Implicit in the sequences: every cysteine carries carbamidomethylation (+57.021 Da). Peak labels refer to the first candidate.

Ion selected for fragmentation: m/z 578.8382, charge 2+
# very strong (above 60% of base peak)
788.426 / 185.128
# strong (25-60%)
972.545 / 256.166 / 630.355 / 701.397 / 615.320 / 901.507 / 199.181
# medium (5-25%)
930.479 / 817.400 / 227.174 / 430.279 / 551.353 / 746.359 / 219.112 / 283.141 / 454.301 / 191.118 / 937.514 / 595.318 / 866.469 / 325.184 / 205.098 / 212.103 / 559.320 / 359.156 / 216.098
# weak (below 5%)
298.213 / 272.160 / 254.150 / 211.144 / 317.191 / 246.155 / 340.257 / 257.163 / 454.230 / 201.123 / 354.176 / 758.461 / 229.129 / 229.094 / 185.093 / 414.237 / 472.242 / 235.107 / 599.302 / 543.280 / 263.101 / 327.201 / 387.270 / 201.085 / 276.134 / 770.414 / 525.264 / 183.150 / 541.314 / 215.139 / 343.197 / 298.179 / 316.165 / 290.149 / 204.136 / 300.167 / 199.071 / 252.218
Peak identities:
b2: 185.128
AE internal: 201.085
LS internal: 201.123
y2-NH3: 229.129
y2: 246.155
ALS-H2O internal: 254.150
b3: 256.166
ALS internal: 272.160
LAL internal: 298.213
y3-NH3: 300.167
y3: 317.191
ALSA internal: 343.197
SAAE internal: 359.156
y4: 430.279
y5-H2O: 541.314
y5: 559.320
y6: 630.355
y7: 701.397
y8-H2O: 770.414
y8: 788.426
y9: 901.507
y10: 972.545
Peptide: ALALSAAELAAR - 0.99
Modifications: none | Elemental formula: C50H89N15O16 | Calculated monoisotopic mass: 1155.6612 Da | Cleavages seen: 9 of 11 | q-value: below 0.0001 | Protein's organism: Leishmania mexicana | Order not shown by the fragments: A1-L2, A11-R12

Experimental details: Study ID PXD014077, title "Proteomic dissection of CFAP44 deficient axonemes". Sample origin: Leishmania mexicana MHOM/GT/2001/U1103. Proteolytic enzyme: trypsin. Spectra were recorded on Q Exactive using HCD fragmentation.